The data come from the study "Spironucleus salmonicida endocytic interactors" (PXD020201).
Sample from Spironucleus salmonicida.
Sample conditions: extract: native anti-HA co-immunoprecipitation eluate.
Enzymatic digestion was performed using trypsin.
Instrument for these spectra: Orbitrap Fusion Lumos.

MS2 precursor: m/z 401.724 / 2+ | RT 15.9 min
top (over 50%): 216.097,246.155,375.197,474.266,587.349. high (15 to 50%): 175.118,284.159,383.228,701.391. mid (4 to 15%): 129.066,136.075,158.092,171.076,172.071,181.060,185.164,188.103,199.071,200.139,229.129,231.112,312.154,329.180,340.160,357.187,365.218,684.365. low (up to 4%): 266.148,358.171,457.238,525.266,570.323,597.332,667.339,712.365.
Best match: TNIVEAR
Probability: 95%
Modifications: none
Elemental formula: C33H59N11O12
Explained intensity: 79%
Backbone bonds with an ion: 6 of 6
Ions assigned:
158.09,y1-17
175.12,y1
188.10,a2
199.07,b2-17
216.10,b2
229.13,y2-17
246.16,y2
312.15,b3-17
329.18,b3
357.19,y3-18
358.17,y3-17
375.20,y3
457.24,y4-17
474.27,y4
570.32,y5-17
587.35,y5
684.37,y6-17
701.39,y6